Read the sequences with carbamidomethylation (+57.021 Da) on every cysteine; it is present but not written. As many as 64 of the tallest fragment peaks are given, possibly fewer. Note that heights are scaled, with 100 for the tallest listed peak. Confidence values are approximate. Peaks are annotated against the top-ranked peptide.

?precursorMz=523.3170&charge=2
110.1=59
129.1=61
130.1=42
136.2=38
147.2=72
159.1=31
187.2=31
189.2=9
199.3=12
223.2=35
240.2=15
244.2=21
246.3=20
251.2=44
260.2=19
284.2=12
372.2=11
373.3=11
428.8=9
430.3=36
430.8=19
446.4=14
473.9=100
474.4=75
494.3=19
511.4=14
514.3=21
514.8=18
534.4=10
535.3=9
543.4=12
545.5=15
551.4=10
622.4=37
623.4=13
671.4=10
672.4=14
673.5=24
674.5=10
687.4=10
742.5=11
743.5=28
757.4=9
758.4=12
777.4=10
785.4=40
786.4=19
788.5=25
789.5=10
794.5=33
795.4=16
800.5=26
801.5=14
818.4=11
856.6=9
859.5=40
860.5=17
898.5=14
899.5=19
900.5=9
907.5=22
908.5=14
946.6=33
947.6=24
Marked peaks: 147.2 = y1; 246.3 = y2; 446.4 = y4; 545.5 = y5; 673.5 = y6; 788.5 = y7; 859.5 = y8; 430.3 = y8++; 946.6 = y9; 473.9 = y9++; 187.2 = b2; 251.2 = b5++; 687.4 = b7; 800.5 = b8; 899.5 = b9; 129.1 = y1-H2O; 240.2 = b3-H2O; 159.1 = a2; 514.3 = precursor-H2O++; 674.5 = y6 iso1; 789.5 = y7 iso1; 801.5 = b8 iso1; 860.5 = y8 iso1; 900.5 = b9 iso1; 947.6 = y9 iso1
Peptide: VSADKVSIVK
How sure: 0.99
Mods: none | Matched intensity: 48% | Bonds covered: 9 of 9 | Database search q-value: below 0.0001 | Species: Nitrosopumilus maritimus | Order not fixed by the main ion series: none

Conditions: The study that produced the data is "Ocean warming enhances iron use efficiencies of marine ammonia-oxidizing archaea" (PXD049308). Sample from Nitrosopumilus maritimus SCM1. Sample conditions: strain: SCM1; material: whole cells; medium: trace metal clean medium with 1 mM ammonia. The protease here was trypsin. MS used: Orbitrap Fusion. Fragment masses are of low resolution, good to about 0.5 m/z.